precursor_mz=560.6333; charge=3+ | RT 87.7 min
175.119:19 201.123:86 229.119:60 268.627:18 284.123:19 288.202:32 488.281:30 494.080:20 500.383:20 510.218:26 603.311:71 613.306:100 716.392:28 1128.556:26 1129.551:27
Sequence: DILIPPEGELDAELR
Certainty: very strong, 99%
Mods: none
Chemical formula: C74H122N18O26
Calculated monoisotopic mass: 1678.8778 Da
Explained intensity: 90%
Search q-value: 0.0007
From protein: Titin (Ttn, A2ASS6)
Residues: 21475-21489
Neutral mass: 1678.878 Da
Residues the ladder does not order: D1-I2, P6-E9, A12-E13
Ions assigned:
y1+ 175.119
y2+ 288.202
y4+ 488.281
y5+ 603.311
y6+ 716.392
y10+ 1128.556
y11++ 613.306
b2+ 229.119
a2+ 201.123
internal-PEG 284.123
internal-PPEGE 510.218
y10+ M+1 1129.551

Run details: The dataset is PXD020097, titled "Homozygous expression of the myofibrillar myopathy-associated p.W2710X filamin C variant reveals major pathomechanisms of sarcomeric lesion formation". Organism(s): Mus musculus. Sample details: material: soleus muscle fiber sarcoplasm, laser-microdissected; extract: tryptic digest. Protein digestion was performed with trypsin. The data come from Q Exactive.